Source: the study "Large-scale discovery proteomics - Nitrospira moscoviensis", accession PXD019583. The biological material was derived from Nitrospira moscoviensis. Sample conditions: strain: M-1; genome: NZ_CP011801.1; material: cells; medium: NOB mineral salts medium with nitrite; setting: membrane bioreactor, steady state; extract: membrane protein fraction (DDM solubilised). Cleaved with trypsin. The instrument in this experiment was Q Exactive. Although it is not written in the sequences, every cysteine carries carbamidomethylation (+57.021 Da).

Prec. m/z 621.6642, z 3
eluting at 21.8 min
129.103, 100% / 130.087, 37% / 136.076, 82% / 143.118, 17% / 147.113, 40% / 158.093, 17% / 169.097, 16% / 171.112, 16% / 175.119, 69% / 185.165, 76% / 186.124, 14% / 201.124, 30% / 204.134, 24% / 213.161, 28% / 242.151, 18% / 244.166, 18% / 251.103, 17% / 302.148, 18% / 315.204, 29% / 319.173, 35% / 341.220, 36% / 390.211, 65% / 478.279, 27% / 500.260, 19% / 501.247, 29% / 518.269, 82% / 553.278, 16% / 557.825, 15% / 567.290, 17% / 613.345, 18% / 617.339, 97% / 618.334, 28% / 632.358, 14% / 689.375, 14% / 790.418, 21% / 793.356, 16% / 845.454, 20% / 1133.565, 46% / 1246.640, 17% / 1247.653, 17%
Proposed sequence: LVQHPSQLDDIVQAGSR (prob. 99%)
Mods: none
Molecular formula: C79H131N25O27
Intensity explained: 57%
Cleavages seen: 11 of 16
Species: Nitrospira moscoviensis
Measured neutral mass: 1861.971 Da
Fragment assignments: 175.119 -> y1; 319.173 -> y3; 390.211 -> y4; 518.269 -> y5; 617.339 -> y6; 845.454 -> y8; 213.161 -> b2; 341.220 -> b3; 478.279 -> b4; 790.418 -> b7; 1133.565 -> b10; 567.290 -> b10²⁺; 1246.640 -> b11; 158.093 -> y1-NH3; 302.148 -> y3-NH3; 500.260 -> y5-H2O; 501.247 -> y5-NH3; 185.165 -> a2; 242.151 -> int. QL; 1247.653 -> b11 13C